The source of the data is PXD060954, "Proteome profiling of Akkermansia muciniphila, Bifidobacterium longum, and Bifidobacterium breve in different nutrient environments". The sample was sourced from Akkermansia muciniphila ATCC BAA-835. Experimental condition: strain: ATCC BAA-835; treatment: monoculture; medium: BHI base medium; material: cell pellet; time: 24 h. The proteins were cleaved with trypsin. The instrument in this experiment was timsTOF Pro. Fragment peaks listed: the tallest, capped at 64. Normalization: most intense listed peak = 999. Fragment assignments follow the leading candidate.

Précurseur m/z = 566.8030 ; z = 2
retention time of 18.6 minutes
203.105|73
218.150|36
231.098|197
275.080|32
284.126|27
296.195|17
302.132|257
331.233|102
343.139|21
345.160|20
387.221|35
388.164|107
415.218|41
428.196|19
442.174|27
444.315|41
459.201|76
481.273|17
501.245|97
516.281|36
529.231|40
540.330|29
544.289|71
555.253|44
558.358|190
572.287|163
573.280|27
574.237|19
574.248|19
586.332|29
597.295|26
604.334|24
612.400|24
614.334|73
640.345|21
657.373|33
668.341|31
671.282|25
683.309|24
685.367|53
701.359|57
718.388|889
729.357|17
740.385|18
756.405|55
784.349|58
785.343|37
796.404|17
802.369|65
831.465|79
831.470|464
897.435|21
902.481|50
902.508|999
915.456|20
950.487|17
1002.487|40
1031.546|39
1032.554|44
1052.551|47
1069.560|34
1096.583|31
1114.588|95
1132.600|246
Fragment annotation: {"y2": 218.150, "y3": 331.233, "y4": 444.315, "y5": 558.358, "y6": 718.388, "y7": 831.470, "y8": 902.508, "y9": 1031.546, "y9 2+": 516.281, "b2": 231.098, "b3": 302.132, "b4": 415.218, "b7": 802.369, "b8": 915.456, "y6-NH3": 701.359, "b3-H2O": 284.126, "b6-H2O": 671.282, "b7-H2O": 784.349, "b7-NH3": 785.343, "b8-H2O": 897.435, "a2": 203.105, "a4": 387.221, "prec": 1132.600, "C[Carbamidomethyl]N internal": 275.080, "ALC[Carbamidomethyl] internal": 345.160, "LC[Carbamidomethyl]N internal": 388.164, "ALC[Carbamidomethyl]N internal": 459.201, "LC[Carbamidomethyl]NL internal": 501.245, "y9 isotope": 1032.554}
Candidate: TEALC[Carbamidomethyl]NLLAK
Certainty: confident, 99%
Mods: carbamidomethylation on C5
Chemical formula: C48H85N13O16S
Theoretical neutral mass: 1131.5958 Da
Backbone bonds with an ion: 8 of 9
From protein: YlbF family regulator (Amuc_1588, B2ULM1)
Neutral mass: 1131.591 Da
Cleavage: one end was not made by the enzyme
Stretches of unproven order: A9-K10